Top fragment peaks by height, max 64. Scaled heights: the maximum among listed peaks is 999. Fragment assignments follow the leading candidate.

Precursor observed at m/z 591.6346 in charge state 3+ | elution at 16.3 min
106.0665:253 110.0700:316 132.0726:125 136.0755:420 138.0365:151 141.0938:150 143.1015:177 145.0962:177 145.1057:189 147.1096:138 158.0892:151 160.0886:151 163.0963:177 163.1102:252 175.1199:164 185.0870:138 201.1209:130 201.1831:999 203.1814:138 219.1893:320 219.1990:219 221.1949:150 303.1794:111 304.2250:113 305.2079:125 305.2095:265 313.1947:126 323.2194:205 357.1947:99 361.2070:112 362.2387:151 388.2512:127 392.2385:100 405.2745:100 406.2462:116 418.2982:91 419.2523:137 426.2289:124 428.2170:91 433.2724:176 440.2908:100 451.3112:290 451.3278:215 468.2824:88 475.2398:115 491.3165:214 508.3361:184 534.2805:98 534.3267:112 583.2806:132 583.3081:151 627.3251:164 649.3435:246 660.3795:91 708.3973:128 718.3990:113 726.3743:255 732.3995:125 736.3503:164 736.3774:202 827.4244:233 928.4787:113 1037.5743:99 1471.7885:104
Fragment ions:
175.12  y(1)
627.33  y(5)
726.37  y(6)
827.42  y(7)
1037.57  y(9)
406.25  b(1)
534.33  b(2)
649.34  b(3)
736.38  b(4)
158.09  y(1)-NH3
928.48  b(6)-H2O
136.08  imm(Y)
305.21  cleaved tag
First choice: [+304.2054]-TQDSPLTVTTSYR (99%)
PTMs: an iTRAQ 8-plex tag on the N-terminus; Chemical formula: C69[13C]7H125N20[15N]O27; Monoisotopic mass: 1771.9259 Da; Precursor mass error: -24.7 ppm; Share of listed intensity explained: 23%; Cleavages seen: 8 of 12; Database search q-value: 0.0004; Residues whose order the peaks leave open: P5-L6, T9-Y12

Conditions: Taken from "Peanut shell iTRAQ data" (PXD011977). The sample was sourced from Arachis hypogaea. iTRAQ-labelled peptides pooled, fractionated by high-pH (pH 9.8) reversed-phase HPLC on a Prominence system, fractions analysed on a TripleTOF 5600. Recorded for this sample: run type: fraction series; material: shell; extract: high-pH reversed-phase peptide fraction; itraq channels: mixed treatment conditions. The enzyme used for digestion was trypsin. Instrument used: TripleTOF 5600.